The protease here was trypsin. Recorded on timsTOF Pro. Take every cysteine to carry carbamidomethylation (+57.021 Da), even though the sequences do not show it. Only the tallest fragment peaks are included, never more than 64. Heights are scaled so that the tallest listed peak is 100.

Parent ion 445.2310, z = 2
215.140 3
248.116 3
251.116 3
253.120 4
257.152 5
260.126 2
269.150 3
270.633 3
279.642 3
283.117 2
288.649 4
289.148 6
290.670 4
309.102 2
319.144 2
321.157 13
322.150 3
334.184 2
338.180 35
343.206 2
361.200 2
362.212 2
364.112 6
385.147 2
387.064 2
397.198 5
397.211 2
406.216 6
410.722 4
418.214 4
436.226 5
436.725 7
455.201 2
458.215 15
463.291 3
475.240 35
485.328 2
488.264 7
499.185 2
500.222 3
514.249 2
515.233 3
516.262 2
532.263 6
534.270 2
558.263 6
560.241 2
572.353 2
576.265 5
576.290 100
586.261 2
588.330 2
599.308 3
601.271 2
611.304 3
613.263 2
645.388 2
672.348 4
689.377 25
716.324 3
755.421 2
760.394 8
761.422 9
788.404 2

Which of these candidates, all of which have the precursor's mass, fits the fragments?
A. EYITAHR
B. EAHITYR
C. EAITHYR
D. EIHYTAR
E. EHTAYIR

EAITHYR, listed as C. Matching b and y ions: 0 for A, 2 for B, 5 for C, 0 for D and 0 for E.

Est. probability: 98%
Ion assignments: int IT = 215.140, y4-H2O^2 = 279.642, y4^2 = 288.649, y2-NH3 = 321.157, y2 = 338.180, b4-H2O = 397.211, prec-H2O^2 = 436.226, prec-NH3^2 = 436.725, y3-NH3 = 458.215, y3 = 475.240, b5-H2O = 534.270, y4 = 576.290, y5-NH3 = 672.348, y5 = 689.377